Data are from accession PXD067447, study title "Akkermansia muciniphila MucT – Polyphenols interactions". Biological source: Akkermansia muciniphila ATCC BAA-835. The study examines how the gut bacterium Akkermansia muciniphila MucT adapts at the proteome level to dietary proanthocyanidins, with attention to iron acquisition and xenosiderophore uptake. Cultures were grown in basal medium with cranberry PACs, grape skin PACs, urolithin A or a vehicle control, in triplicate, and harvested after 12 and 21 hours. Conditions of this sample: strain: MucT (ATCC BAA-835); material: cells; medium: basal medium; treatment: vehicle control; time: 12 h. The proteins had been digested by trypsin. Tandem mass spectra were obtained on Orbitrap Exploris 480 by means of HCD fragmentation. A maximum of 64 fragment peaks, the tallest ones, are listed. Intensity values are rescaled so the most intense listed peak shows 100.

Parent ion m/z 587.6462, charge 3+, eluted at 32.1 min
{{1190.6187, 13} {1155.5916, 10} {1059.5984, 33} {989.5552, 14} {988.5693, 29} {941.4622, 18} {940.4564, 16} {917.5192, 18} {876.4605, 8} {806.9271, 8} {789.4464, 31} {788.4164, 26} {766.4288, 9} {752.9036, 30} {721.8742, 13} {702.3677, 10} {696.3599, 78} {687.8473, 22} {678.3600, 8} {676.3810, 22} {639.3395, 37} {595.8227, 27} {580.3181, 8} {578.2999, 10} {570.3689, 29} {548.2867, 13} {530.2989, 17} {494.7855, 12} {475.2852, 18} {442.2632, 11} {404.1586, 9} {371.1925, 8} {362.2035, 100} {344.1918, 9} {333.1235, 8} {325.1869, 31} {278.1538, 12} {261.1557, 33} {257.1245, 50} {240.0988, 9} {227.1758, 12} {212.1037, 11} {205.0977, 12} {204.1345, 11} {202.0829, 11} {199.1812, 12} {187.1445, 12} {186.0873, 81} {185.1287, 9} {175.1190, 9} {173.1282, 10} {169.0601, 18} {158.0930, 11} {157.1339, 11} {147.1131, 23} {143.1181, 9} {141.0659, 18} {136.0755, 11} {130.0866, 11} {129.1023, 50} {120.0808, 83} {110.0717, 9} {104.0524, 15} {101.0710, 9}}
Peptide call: ANALNSMAAQIKQAAMK, confident
PTMs: none | Molecular formula: C73H129N23O23S2 | Explained intensity: 52% | Backbone bonds with an ion: 12 of 16 | Protein: Fe-S metabolism associated SufE (Amuc_1753, B2UML5) | Residues: 118-134 | Organism: Akkermansia muciniphila | Stretches of unproven order: A1-N2, Q10-I11, Q13-A15
Identified fragments: y1 at 147.1131; y2 at 278.1538; y5 at 548.2867; y6 at 676.3810; y8 at 917.5192; y9 at 988.5693; y9²⁺ at 494.7855; y10 at 1059.5984; y10²⁺ at 530.2989; y11²⁺ at 595.8227; y12²⁺ at 639.3395; y13²⁺ at 696.3599; y14²⁺ at 752.9036; y15²⁺ at 788.4164; b2 at 186.0873; b3 at 257.1245; y1-H2O at 129.1023; y1-NH3 at 130.0866; y13-NH3²⁺ at 687.8473; b2-NH3 at 169.0601; b3-NH3 at 240.0988; a2 at 158.0930; internal-AL-CO at 157.1339; internal-AL at 185.1287; internal-NS at 202.0829; internal-NSM at 333.1235; internal-NSMA at 404.1586; imm(Q) at 101.0710; imm(M) at 104.0524